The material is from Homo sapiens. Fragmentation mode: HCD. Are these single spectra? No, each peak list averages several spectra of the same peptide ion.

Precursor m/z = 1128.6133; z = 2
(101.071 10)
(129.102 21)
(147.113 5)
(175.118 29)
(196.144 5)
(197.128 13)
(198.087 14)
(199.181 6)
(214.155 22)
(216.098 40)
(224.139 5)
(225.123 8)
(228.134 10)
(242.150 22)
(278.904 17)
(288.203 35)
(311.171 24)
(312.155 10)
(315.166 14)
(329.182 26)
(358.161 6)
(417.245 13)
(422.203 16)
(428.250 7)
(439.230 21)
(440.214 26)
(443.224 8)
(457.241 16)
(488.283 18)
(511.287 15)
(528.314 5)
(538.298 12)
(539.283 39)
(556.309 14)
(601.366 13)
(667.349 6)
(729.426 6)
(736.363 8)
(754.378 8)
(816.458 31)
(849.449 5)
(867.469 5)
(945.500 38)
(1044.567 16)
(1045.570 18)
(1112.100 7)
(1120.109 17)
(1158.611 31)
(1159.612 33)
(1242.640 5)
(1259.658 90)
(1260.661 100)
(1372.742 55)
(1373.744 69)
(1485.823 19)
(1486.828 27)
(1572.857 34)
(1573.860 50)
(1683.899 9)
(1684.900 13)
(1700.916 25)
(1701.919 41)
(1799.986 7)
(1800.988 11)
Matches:
* QLSQVQSLITNVESQLAEIR - 99%
Modifications: none | Formula: C96H166N28O34 | Calculated monoisotopic mass: 2255.2121 Da
Interpreted peaks: y1+ +R at 175.118; y2+ +I at 288.203; y3+ +E at 417.245; y4+ +A at 488.283; y5+ +L at 601.366; y6+ +Q at 729.426; y7+ +S at 816.458; y8+ +E at 945.500; y9+ +V at 1044.567; y10+ +N at 1158.611; y11+ +T at 1259.658; y12+ +I at 1372.742; y13+ +L at 1485.823; y14+ +S at 1572.857; y15+ +Q at 1700.916; y16+ +V at 1799.986; b2+ +QL at 242.150; b3+ +S at 329.182; b4+ +Q at 457.241; b5+ +V at 556.309; y11-NH3+ at 1242.640; y15-NH3+ at 1683.899; b2-H2O+ at 224.139; b2-NH3+ at 225.123; b3-H2O+ at 311.171; b3-NH3+ at 312.155; b4-H2O+ at 439.230; b4-NH3+ at 440.214; b5-H2O+ at 538.298; b5-NH3+ at 539.283; b7-NH3+ at 754.378; a1+ at 101.071; a2+ at 214.155; a5+ at 528.314; precursor-NH3++ at 1120.109; internal-SQ-H2O at 198.087; internal-SQ at 216.098; internal-QV at 228.134; internal-SQV at 315.166; internal-LSQV at 428.250; internal-SQVQ at 443.224; y9+ iso1 at 1045.570; y10+ iso1 at 1159.612; y11+ iso1 at 1260.661; y12+ iso1 at 1373.744; y13+ iso1 at 1486.828; y14+ iso1 at 1573.860; y15-NH3+ iso1 at 1684.900; y15+ iso1 at 1701.919; y16+ iso1 at 1800.988